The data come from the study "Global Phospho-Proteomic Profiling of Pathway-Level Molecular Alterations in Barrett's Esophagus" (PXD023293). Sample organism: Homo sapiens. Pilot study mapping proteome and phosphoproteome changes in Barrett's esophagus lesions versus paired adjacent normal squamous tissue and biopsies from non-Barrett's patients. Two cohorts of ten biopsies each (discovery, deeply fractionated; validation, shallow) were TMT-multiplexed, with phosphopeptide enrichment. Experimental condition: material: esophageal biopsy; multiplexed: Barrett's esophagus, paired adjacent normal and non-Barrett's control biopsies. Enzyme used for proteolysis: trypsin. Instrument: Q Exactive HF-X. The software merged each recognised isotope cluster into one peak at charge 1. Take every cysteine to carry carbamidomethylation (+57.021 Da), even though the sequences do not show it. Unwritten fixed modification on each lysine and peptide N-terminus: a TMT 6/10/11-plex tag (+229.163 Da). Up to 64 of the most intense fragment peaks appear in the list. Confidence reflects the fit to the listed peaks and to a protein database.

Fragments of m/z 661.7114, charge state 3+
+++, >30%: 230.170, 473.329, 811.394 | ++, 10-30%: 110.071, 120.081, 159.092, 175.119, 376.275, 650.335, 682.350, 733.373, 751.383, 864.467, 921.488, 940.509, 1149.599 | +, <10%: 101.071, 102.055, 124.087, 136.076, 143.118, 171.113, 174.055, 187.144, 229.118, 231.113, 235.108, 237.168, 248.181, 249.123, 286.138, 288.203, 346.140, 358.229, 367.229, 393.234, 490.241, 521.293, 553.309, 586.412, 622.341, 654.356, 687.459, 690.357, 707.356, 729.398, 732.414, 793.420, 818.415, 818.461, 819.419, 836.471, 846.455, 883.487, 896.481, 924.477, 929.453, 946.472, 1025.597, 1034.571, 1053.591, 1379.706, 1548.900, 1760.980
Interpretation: QYETIGLDFTIPK [confident, 99%]
PTMs: only the fixed ones | Elemental formula: C87[13C]8H149N17[15N]2O26 | Mass error: -0.3 ppm | Explained intensity: 64% | Bonds covered: 12 of 12 | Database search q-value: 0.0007 | Species: Homo sapiens | Neutral mass: 1982.112 Da | Order not shown by the fragments: none
What each peak is: 376.275 y1 | 473.329 y2 | 237.168 y2(2+) | 586.412 y3 | 687.459 y4 | 358.229 b1 | 521.293 b2 | 650.335 b3 | 751.383 b4 | 864.467 b5 | 921.488 b6 | 1034.571 b7 | 1149.599 b8 | 733.373 b4-18 | 846.455 b5-18 | 1379.706 b10-18 | 622.341 a3 | 836.471 a5 | 143.118 int(IG-28) | 171.113 int(IG) | 229.118 int(LD) | 231.113 int(FT-18) | 249.123 int(FT) | 286.138 int(GLD) | 101.071 imm(Q) | 102.055 imm(E) | 120.081 imm(F) | 136.076 imm(Y) | 230.170 intact tag